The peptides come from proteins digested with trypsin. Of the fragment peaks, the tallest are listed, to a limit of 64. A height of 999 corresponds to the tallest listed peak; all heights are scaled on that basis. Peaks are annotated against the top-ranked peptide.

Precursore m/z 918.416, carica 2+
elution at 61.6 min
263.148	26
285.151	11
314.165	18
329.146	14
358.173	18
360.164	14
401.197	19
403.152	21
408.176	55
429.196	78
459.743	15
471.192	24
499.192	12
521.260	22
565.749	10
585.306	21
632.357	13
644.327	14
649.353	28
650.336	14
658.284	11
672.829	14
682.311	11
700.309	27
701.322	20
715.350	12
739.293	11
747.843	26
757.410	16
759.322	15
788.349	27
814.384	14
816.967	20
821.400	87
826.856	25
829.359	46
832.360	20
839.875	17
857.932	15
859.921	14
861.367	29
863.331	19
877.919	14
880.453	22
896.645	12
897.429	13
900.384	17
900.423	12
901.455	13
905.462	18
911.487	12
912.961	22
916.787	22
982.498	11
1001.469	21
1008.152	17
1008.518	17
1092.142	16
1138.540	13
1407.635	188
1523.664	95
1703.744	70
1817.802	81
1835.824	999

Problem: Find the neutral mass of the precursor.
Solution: The value is 1834.817 Da, the product of (m/z − 1.00728) and 2.

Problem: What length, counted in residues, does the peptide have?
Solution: Number of residues: 16.

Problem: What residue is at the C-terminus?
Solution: Leucine or isoleucine (L/I).

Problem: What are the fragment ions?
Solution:
| m/z | ion |
|---|---|
| 408.176 | y3 |
| 521.260 | y4 |
| 649.353 | y5 |
| 821.400 | y7 |
| 1407.635 | y12 |
| 314.165 | b3 |
| 429.196 | b4 |
| 700.309 | b7 |
| 829.359 | b8 |
| 658.284 | b12++ |
| 788.349 | b14++ |
| 401.197 | a4 |
| 1835.824 | precursor |

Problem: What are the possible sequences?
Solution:
1. ALEDPSSEWGDKIM(ox)EL: 99%

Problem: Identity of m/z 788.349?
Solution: Identity of m/z 788.349: b14++ - the first 14 residues (ALEDPSSEWGDKIM), charge 2+.

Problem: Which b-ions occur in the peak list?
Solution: b3, b4, b7, b8, b12 and b14.

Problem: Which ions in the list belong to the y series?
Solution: y3, y4, y5, y7 and y12.

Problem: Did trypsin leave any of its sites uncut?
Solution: Uncut after K12; total 1.